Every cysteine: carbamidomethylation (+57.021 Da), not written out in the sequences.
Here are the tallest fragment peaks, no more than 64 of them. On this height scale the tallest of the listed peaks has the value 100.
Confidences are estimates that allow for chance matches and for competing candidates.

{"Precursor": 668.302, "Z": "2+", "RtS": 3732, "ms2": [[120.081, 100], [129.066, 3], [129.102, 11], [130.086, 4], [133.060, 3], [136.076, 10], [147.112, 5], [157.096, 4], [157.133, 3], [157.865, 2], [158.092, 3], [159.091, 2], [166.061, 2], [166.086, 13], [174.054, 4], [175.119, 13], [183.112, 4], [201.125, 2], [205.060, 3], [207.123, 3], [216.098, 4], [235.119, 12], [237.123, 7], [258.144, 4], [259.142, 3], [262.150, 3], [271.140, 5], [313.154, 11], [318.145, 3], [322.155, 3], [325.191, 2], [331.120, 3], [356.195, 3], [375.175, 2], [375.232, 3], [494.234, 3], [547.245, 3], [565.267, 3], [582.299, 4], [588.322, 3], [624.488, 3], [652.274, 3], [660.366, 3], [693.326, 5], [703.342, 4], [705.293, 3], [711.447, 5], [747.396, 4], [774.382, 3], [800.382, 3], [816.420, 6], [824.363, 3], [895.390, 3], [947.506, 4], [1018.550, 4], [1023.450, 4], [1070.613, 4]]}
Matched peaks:
166.09	y1+
313.15	y2+
216.10	b2+
331.12	b3+
652.27	b6+
824.36	b8+
895.39	b9+
1023.45	b10+
494.23	y9-H2O++
705.29	b7-H2O+
207.12	internal-PH-CO
235.12	internal-PH
120.08	imm F
Putative IDs:
#1 TNDPHSATAQFF: confident, 99%
PTMs: none
Molecular formula: C59H82N16O20
Calculated mass: 1334.5891 Da
Bond coverage: 7 of 11
Protein: Peptidyl-prolyl cis-trans isomerase (ppiB, B4F1M7)
Taxon: Proteus mirabilis
Precursor neutral mass: 1334.589 Da
Specificity: one end was not made by the enzyme

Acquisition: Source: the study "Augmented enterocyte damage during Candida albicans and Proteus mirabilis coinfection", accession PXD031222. Species in the dataset: Candida albicans and Proteus mirabilis HI4320. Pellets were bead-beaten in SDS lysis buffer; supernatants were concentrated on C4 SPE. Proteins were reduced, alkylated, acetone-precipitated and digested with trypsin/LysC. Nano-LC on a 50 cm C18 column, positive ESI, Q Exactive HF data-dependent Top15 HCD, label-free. Experimental condition: strain: HI4320; medium: KBM cell culture medium; treatment: none (unconditioned medium); time: 5 h. Proteins were proteolysed with trypsin. Analysis was carried out on Q Exactive HF.